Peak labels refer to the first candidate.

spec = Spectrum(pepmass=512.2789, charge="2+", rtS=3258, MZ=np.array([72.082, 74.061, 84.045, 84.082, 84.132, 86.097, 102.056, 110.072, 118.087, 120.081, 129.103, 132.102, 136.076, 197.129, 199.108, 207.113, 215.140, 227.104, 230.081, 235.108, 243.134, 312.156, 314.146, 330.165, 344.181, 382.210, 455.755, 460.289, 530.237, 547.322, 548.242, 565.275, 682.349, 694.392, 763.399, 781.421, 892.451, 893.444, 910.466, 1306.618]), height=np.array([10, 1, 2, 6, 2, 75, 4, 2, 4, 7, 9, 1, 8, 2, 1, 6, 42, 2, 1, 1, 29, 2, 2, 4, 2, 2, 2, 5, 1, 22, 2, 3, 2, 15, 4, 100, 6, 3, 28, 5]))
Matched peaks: 118.087 is y1 +V, 460.289 is y4 +SRV, 547.322 is y5 +S, 694.392 is y6 +F, 781.421 is y7 +S, 910.466 is y8 +E, 243.134 is b2 +IE, 330.165 is b3 +S, 382.210 is y7-H2O^2, 892.451 is y8-H2O, 893.444 is y8-NH3, 312.156 is b3-H2O, 215.140 is a2, 207.113 is internal SF-CO, 235.108 is internal SF, 72.082 is imm. V, 84.045 is imm. E-H2O, 86.097 is imm. L/I, 102.056 is imm. E, 120.081 is imm. F
Peptide matches:
* IESFSSRVV	secure
Chemical formula: C45H74N12O15
Intensity explained: 87%
Backbone bonds with an ion: 6 of 8
From protein: Nucleolar protein 56 (NOP56, O00567)
Location: 264-272
Observed mass: 1022.543 Da
Order not fixed by the main ion series: S6-V8

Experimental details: The sample was sourced from Homo sapiens. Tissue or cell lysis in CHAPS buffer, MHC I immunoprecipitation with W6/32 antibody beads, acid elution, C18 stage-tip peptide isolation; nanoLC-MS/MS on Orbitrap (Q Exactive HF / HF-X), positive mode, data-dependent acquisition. The sample: extract: MHC class I immunoprecipitated peptides. Undigested sample; no protease applied.